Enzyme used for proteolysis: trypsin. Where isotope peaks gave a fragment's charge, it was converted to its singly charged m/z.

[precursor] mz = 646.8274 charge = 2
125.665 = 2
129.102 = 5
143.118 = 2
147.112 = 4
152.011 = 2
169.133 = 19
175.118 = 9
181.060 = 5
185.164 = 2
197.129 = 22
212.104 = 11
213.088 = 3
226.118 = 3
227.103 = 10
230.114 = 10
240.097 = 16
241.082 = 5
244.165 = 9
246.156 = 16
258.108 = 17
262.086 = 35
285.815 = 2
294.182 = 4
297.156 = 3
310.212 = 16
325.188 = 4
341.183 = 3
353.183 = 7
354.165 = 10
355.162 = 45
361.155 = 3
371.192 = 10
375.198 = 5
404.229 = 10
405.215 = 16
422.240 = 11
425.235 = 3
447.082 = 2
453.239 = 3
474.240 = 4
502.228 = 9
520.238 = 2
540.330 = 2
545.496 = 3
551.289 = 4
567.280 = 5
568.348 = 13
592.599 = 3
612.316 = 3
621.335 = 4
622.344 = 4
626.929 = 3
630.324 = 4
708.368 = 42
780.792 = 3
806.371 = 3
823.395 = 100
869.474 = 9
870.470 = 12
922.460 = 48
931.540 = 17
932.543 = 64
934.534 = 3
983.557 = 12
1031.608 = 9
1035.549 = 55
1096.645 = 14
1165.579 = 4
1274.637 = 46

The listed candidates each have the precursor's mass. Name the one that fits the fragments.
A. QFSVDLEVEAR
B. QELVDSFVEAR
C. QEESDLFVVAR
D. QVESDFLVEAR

B fits best.

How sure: confident, 99%
Ion assignments:
  175.118 y(1)
  246.156 y(2)
  375.198 y(3)
  621.335 y(5)
  708.368 y(6)
  823.395 y(7)
  922.460 y(8)
  1035.549 y(9)
  258.108 b(2)
  371.192 b(3)
  806.371 y(7)-NH3
  240.097 b(2)-H2O
  241.082 b(2)-NH3
  353.183 b(3)-H2O
  354.165 b(3)-NH3
  453.239 b(4)-NH3
  567.280 b(5)-H2O
  230.114 a(2)